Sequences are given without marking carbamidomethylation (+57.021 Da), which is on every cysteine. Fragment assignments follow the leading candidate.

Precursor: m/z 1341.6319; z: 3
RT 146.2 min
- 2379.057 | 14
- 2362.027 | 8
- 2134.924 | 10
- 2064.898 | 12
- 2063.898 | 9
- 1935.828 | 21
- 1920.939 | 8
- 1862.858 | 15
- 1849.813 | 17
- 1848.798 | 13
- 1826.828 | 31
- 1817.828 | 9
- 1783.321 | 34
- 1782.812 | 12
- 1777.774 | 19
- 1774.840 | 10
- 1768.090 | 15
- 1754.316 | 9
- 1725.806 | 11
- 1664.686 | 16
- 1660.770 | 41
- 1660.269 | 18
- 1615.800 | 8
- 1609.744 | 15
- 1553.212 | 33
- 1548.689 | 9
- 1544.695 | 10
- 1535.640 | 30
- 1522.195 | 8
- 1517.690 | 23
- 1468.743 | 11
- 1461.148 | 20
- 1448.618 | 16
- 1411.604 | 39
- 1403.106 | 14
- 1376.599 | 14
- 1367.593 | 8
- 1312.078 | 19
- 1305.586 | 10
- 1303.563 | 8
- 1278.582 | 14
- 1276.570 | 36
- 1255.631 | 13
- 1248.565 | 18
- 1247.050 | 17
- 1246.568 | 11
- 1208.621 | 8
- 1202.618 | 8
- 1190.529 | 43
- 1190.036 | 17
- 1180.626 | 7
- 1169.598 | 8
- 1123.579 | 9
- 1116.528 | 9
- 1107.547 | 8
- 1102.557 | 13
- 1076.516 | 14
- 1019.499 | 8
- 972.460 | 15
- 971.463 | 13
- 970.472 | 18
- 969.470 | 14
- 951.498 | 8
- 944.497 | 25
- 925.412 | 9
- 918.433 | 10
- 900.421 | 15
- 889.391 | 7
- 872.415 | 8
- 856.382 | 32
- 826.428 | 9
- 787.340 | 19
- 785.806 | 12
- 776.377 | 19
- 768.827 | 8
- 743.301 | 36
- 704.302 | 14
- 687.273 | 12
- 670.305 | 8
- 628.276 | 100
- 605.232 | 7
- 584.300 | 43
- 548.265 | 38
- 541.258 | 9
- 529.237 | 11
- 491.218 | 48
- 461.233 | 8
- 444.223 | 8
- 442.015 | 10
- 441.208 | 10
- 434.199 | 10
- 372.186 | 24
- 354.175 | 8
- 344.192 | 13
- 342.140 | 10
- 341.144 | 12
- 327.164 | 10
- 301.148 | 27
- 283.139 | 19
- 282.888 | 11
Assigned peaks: b(3)-H2O (283.139), b(3) (301.148), int. ENP (341.144), a(4) (344.192), b(4)-H2O (354.175), b(4) (372.186), y(4) (434.199), b(5)-H2O (441.208), int. PFAQ (444.223), y(5) (491.218), y(6) (628.276), b(8)-NH3 (687.273), b(8) (704.302), y(7) (743.301), b(9)-H2O (787.340), y(8) (856.382), y(16)++ (889.391), b(10)-H2O (900.421), b(10) (918.433), y(9) (969.470), b(11)-H2O (971.463), b(11)-H2O isotope (972.460), b(12) (1102.557), y(10) (1116.528), y(22)++ (1190.036), y(22)++ isotope (1190.529), y(23)++ (1247.050), b(14)-NH3 (1255.631), y(11) (1276.570), y(25)-NH3++ (1367.593), y(26)-NH3++ (1403.106), y(26)++ (1411.604), y(13) (1448.618), y(27)++ (1461.148), y(28)++ (1517.690), y(14) (1535.640), y(29)-NH3++ (1544.695), y(29)++ (1553.212), y(30)++ (1609.744), y(31)++ (1660.269), y(31)++ isotope (1660.770), y(15) (1664.686), y(32)++ (1725.806), y(33)++ (1754.316), y(16) (1777.774), y(34)++ (1782.812), y(34)++ isotope (1783.321), y(35)-NH3++ (1817.828), y(17) (1848.798), y(17) isotope (1849.813), y(18) (1935.828), y(19) (2063.898), y(19) isotope (2064.898), y(20) (2134.924), y(22)-NH3 (2362.027), y(22) (2379.057)
Match: VSNASGGMTIALVAEENPFAQSALESGDCFILDHGSDGR [fairly high]
Formula: C169H264N48O62S2 | Theoretical neutral mass: 4021.8422 Da | Matched intensity: 66% | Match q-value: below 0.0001 | Taxon: Sparus aurata | Measured neutral mass: 4021.874 Da
Another precursor seems to contribute: EVIQEYFGTFGEIETIELPQDPK, charge 2, m/z 1341.67; its peaks: y(5) (584.300), y(7) (826.428), y(10) (1169.598), y(13) (1468.743), y(17) (1920.939)

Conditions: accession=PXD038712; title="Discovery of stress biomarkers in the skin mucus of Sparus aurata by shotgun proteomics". Sample species: Sparus aurata. Digestion protease: trypsin. Instrument for these spectra: Q Exactive.